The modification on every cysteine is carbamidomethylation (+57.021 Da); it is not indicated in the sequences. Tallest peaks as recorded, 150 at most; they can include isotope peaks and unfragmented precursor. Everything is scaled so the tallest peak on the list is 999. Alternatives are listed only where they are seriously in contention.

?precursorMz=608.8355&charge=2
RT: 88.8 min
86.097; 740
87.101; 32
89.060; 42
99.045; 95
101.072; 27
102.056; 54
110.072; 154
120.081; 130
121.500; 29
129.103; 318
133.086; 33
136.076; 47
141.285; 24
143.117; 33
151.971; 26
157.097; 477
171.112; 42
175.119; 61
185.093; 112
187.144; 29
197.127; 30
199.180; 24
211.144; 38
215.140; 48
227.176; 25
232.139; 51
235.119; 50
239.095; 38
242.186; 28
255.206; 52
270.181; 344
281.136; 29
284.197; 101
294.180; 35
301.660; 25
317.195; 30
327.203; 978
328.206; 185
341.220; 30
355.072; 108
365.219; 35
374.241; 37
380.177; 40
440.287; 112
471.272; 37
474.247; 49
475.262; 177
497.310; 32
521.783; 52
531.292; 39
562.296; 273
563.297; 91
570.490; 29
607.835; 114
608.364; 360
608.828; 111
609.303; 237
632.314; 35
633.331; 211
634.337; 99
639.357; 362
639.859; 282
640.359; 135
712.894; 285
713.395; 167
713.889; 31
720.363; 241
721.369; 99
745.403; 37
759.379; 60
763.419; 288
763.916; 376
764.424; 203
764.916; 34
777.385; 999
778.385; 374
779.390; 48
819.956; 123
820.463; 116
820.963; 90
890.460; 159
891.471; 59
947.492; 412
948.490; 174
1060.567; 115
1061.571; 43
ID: (+43.01)-LLGLGSASGSVGR [0.99]
Modifications: carbamylation on the N-terminus
Molecular formula: C50H89N17O18
Calculated monoisotopic mass: 1215.6571 Da
Error: -0.6 ppm
Explained intensity: 58%
Bond coverage: 10 of 12
Organism: Homo sapiens
Measured neutral mass: 1215.656 Da
Residues the ladder does not order: G9-V11
Explained peaks:
mz,ion
777.385,y_9
327.203,b_3
86.097,immonium L/I
157.097,b_1
947.492,y_11
778.385,y_9 13C
270.181,b_2
129.103,a_1
562.296,y_6
720.363,y_8
633.331,y_7
328.206,b_3 13C
475.262,y_5
948.490,y_11 13C
1060.567,y_12
440.287,b_4
284.197,internal-LGL
721.369,y_8 13C
634.337,y_7 13C
563.297,y_6 13C
175.119,y_1
759.379,y_9-H2O
521.783,y_12-H2O²⁺
232.139,y_2
474.247,y_11²⁺
779.390,y_9 13C2
1061.571,y_12 13C
171.112,internal-LG
143.117,internal-LG-CO
87.101,immonium L/I 13C
497.310,b_5
341.220,internal-LGLG
242.186,a_2

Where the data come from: The sample was sourced from Homo sapiens. Recorded for this sample: strain: U2OS; extract: His10-SUMO-2 conjugate purification (denaturing). The protease used was trypsin. MS/MS fragmentation: HCD.